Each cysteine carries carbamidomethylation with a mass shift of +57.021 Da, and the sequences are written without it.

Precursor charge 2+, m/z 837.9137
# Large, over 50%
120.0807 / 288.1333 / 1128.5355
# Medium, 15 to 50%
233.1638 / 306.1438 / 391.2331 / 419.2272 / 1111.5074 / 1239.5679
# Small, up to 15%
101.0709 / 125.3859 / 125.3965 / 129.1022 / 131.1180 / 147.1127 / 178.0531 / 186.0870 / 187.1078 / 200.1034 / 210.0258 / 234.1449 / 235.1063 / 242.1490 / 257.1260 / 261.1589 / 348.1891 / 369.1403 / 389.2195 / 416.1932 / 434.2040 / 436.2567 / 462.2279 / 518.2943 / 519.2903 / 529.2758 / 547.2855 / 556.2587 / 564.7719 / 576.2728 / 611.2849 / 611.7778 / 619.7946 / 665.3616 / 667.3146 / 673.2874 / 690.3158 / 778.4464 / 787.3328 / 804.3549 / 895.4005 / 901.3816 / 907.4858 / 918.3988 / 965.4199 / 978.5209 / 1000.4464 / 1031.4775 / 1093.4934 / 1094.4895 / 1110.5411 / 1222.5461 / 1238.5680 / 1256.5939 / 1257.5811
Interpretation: ASFIQPLNNNNNNSK, almost certain, 99%
Modified residues: none
Formula: C70H111N23O25
Monoisotopic mass: 1673.8121 Da
Precursor error: +0.4 ppm
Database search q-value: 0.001
From protein: Elongation factor Ts, mitochondrial (tsfm, Q54LV3)
Protein's organism: Dictyostelium discoideum
Order not shown by the fragments: A1-F3
Explained peaks:
* 101.0709 = imm Q
* 120.0807 = imm F
* 129.1022 = y1-H2O
* 147.1127 = y1
* 233.1638 = int FI-CO
* 234.1449 = y2
* 235.1063 = int SF
* 242.1490 = int IQ
* 261.1589 = int FI
* 288.1333 = b3-H2O
* 306.1438 = b3
* 348.1891 = y3
* 389.2195 = int FIQ
* 391.2331 = a4
* 419.2272 = b4
* 462.2279 = y4
* 519.2903 = a5
* 529.2758 = b5-H2O
* 547.2855 = b5
* 556.2587 = y10-NH3++
* 564.7719 = y10++
* 576.2728 = y5
* 619.7946 = y11-H2O++
* 667.3146 = int PLNNNN
* 673.2874 = y6-NH3
* 690.3158 = y6
* 787.3328 = y7-NH3
* 804.3549 = y7
* 901.3816 = y8-NH3
* 918.3988 = y8
* 1031.4775 = y9
* 1111.5074 = y10-NH3
* 1128.5355 = y10
* 1238.5680 = y11-H2O
* 1239.5679 = y11-NH3
* 1256.5939 = y11

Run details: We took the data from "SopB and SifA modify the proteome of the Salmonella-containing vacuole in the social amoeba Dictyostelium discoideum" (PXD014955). The study's record names Dictyostelium discoideum and Salmonella enterica subsp. enterica serovar Typhimurium str. 14028S. The study asks how the Salmonella Typhimurium effectors SopB and SifA remodel the Salmonella-containing vacuole in the amoeba Dictyostelium discoideum. Fractions enriched in the vacuoles were isolated from amoebae infected with wild-type, sopB or sifA bacteria and analysed by gel-fractionated shotgun proteomics. Sample conditions: fraction: gel slice 7. Proteins were cut into peptides with trypsin. For these measurements the instrument was Q Exactive and fragmentation was done by HCD.